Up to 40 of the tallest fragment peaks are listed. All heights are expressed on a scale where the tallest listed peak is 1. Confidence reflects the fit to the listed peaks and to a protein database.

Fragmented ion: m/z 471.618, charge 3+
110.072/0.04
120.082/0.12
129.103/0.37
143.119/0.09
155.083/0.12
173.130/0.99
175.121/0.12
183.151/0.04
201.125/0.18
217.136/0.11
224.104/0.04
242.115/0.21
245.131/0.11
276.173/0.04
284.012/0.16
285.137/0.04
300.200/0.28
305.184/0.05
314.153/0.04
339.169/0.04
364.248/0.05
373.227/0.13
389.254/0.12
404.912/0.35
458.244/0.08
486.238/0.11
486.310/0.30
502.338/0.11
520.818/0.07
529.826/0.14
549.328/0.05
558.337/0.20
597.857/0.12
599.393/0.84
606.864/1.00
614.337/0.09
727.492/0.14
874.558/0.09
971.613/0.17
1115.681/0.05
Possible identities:
  SLPGSPFKPLTLR - 99%
Modified residues: none
Elemental formula: C66H109N17O17
Calculated monoisotopic mass: 1411.8187 Da
Protein match: Endoplasmic reticulum lectin 1 (ERLEC1, Q96DZ1)
Location: 263-275
Ion assignments: 606.864 [y11 2+], 173.130 [a2], 599.393 [y5], 404.912 [y11 3+], 486.310 [y8 2+], 300.200 [y5 2+], 242.115 [int. PGS], 558.337 [y10 2+], 201.125 [b2], 971.613 [y8], 727.492 [y6], 529.826 [y9 2+], 373.227 [int. PFK], 175.121 [y1], 120.082 [immonium F], 389.254 [y3], 597.857 [y11-H2O 2+], 155.083 [int. PG], 502.338 [y4], 217.136 [int. PF-CO], 486.238 [int. PGSPF], 245.131 [int. PF], 874.558 [y7], 614.337 [int. PGSPFK], 520.818 [y9-H2O 2+], 549.328 [y10-H2O 2+], 364.248 [y6 2+], 224.104 [int. PGS-H2O], 339.169 [int. PGSP], 276.173 [int. FK]

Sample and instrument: Species: Homo sapiens. The fragmentation method was HCD.